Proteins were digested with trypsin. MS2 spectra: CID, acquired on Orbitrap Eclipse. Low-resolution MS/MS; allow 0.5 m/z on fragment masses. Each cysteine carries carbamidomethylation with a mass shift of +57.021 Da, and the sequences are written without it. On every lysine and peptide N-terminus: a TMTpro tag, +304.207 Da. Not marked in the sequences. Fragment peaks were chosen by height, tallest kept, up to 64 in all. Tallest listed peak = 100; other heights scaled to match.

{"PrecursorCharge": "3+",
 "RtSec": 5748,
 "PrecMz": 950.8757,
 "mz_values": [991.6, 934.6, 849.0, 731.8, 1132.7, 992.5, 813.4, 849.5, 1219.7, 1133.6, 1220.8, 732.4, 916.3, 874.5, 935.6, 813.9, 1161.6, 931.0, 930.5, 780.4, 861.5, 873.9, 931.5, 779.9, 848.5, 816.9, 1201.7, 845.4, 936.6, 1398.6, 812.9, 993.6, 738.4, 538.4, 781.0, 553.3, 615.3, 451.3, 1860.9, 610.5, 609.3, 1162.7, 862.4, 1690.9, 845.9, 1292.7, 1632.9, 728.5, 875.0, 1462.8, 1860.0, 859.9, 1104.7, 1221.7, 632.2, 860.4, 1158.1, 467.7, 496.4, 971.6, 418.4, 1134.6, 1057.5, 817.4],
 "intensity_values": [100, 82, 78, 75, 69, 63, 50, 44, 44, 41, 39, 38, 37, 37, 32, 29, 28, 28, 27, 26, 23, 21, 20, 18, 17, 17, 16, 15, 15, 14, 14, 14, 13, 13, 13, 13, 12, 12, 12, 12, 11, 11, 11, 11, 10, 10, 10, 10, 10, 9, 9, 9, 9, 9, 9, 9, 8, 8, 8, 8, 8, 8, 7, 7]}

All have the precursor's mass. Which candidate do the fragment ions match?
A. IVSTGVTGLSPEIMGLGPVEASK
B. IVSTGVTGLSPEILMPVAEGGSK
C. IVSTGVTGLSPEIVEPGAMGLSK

A (IVSTGVTGLSPEIMGLGPVEASK). Matches (b and y ions) = 20 for A, 11 for B and 10 for C.

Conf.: 99%
Peak identities: y7 = 991.6; y6 = 934.6; b9 = 1132.7; y7 iso1 = 992.5; b10 = 1219.7; b9 iso1 = 1133.6; b10 iso1 = 1220.8; y15++ = 916.3; b15++ = 874.5; y6 iso1 = 935.6; y9 = 1161.6; b16++ = 931.0; b13++ = 780.4; b6 = 861.5; y13++ = 816.9; b10-H2O = 1201.7; b14++ = 845.4; y4 = 738.4; y2 = 538.4; y1 = 451.3; b16 iso1 = 1860.9; b10++ = 610.5; y3 = 609.3; y9 iso1 = 1162.7; b6 iso1 = 862.4; y10 = 1292.7; b16 = 1860.0; y14++ = 859.9; y8 or a9 = 1104.7; y6++ = 467.7; y7++ = 496.4; b1 = 418.4; b19++ = 1057.5